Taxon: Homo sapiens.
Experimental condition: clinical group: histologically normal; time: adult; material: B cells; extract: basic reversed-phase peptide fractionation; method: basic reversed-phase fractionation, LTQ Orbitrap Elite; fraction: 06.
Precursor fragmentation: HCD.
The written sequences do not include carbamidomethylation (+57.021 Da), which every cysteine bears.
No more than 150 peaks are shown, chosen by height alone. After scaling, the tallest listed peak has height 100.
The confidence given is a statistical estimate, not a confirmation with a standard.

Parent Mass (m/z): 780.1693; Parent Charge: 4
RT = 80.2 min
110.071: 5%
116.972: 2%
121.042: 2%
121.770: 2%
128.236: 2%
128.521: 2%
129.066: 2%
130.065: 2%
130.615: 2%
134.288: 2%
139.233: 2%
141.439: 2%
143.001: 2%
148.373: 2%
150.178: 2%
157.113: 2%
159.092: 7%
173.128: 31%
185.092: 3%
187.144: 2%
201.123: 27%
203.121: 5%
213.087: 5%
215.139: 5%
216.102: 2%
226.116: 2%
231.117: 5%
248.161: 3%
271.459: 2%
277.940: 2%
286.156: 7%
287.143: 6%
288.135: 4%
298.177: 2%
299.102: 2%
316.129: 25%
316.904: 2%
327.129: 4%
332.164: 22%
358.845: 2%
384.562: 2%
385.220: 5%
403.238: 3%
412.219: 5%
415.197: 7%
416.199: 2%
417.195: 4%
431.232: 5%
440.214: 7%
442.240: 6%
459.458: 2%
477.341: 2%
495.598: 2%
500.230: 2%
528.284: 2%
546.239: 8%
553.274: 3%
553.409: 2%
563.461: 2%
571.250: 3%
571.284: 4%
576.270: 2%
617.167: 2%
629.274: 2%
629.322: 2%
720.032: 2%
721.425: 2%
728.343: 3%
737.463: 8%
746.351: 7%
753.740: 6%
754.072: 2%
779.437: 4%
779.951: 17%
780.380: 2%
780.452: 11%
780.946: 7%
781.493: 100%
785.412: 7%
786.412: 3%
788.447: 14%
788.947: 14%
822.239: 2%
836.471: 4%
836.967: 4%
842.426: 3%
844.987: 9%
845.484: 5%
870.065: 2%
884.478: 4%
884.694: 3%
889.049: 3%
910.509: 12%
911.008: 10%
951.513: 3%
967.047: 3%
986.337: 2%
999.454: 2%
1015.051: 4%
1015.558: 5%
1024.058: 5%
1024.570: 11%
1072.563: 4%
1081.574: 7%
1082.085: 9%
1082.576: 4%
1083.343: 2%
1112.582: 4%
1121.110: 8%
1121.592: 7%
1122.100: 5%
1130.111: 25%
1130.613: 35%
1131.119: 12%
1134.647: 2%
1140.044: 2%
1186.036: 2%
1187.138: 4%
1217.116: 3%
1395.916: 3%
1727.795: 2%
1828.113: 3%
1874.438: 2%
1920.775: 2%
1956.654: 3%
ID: TVMVWEIPDGGLMLPLREPVVTLEGHTK, 0.99
PTMs: none; Mass error: +2.5 ppm; Intensity explained: 58%; Species: Homo sapiens; Order not fixed by the main ion series: T1-V2, W5-E6, P15-V20, T22-L23, T27-K28
Ion assignments: {"110.07": "immonium H", "159.09": "immonium W", "173.13": "a2", "185.09": "PD-CO internal", "187.14": "TL-CO internal", "201.12": "b2", "203.12": "VM-CO internal", "213.09": "PD internal", "215.14": "TL internal", "231.12": "VM internal", "248.16": "y2", "286.16": "VW internal", "288.14": "WE-CO internal", "316.13": "WE internal", "327.13": "PDGG internal", "332.16": "b3", "385.22": "y3", "403.24": "a4", "415.20": "VWE internal", "416.20": "VWE internal M+1", "417.20": "MVW internal", "431.23": "b4", "440.21": "PDGGL internal", "442.24": "y4", "528.28": "VWEI internal", "546.24": "MVWE internal", "553.27": "y5-H2O", "571.25": "PDGGLM internal", "571.28": "y5", "728.34": "b6-H2O", "746.35": "b6", "753.74": "y21+++", "754.07": "y21+++ M+1", "785.41": "y7", "786.41": "y7 M+1", "788.45": "y14++", "788.95": "y14++ M+1", "836.47": "y15-NH3++", "836.97": "y15-NH3++ M+1", "844.99": "y15++", "845.48": "y15++ M+1", "884.48": "y8", "910.51": "y16++", "911.01": "y16++ M+1", "967.05": "y17++", "1015.05": "y19-H2O++", "1015.56": "y19-H2O++ M+1", "1024.06": "y19++", "1081.57": "y20++", "1121.11": "y21-H2O++", "1121.59": "y21-NH3++", "1122.10": "y21-NH3++ M+1", "1130.11": "y21++", "1130.61": "y21++ M+1", "1131.12": "y21++ M+2"}